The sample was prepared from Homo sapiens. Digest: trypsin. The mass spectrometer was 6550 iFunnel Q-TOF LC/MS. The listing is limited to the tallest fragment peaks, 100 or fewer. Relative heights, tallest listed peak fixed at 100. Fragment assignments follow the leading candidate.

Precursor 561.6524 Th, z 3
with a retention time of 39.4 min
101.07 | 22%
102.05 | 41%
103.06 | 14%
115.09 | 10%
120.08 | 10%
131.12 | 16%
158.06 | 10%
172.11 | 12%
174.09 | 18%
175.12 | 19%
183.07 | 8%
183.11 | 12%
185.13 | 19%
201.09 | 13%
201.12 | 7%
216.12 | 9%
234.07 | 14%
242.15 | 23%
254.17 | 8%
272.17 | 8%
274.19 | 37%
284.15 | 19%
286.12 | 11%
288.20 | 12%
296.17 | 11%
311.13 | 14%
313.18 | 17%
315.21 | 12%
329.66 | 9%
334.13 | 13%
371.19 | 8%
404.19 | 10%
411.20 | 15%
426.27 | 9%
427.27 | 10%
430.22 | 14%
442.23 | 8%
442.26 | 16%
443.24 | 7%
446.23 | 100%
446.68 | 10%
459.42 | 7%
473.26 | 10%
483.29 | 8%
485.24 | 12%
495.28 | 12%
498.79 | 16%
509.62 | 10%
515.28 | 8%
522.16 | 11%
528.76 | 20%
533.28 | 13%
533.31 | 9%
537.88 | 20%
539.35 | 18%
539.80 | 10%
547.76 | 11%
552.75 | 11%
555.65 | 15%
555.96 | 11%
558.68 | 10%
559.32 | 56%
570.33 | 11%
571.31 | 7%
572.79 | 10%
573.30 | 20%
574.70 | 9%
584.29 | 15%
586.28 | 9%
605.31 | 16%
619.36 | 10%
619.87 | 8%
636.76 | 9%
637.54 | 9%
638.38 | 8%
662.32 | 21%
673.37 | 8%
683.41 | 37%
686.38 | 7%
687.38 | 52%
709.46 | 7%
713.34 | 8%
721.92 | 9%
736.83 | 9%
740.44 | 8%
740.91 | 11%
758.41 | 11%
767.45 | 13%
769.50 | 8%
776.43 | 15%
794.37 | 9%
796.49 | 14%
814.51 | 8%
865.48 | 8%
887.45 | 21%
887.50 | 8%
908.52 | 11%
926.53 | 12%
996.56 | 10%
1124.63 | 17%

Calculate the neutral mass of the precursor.
The m/z less the proton mass (1.00728), all multiplied by 3, is 1681.935 Da.

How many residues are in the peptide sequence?
Its length is 16 residues.

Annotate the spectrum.
m/z 175.12: y1 +R
m/z 274.19: y2 +V
m/z 446.23: y4 +GD
m/z 559.32: y5 +L
m/z 687.38: y6 +Q
m/z 758.41: y7 +A
m/z 887.45: y8 +E
m/z 572.79: y11^2 +SGI
m/z 242.15: b2 +IQ
m/z 313.18: b3 +A
m/z 426.27: b4 +L
m/z 539.35: b5 +I
m/z 683.41: b7 +SG
m/z 796.49: b8 +I
m/z 996.56: b10 +EA
m/z 1124.63: b11 +Q
m/z 371.19: y7-NH3^2
m/z 776.43: y15-H2O^2
m/z 908.52: b9-NH3
m/z 555.65: precursor-H2O^3
m/z 442.23: internal-IEAQ
m/z 101.07: immonium Q
m/z 102.05: immonium E

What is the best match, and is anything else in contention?
IQALISGIEAQLGDVR
Probability: 99%
Not ruled out: none

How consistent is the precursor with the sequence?
With a calculated m/z of 561.6527, the error comes to -0.5 ppm.

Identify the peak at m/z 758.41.
The ion y7 accounts for m/z 758.41: the last 7 residues (AQLGDVR), charge 1+.

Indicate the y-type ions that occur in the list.
y1, y2, y4, y5, y6, y7, y8 and y11.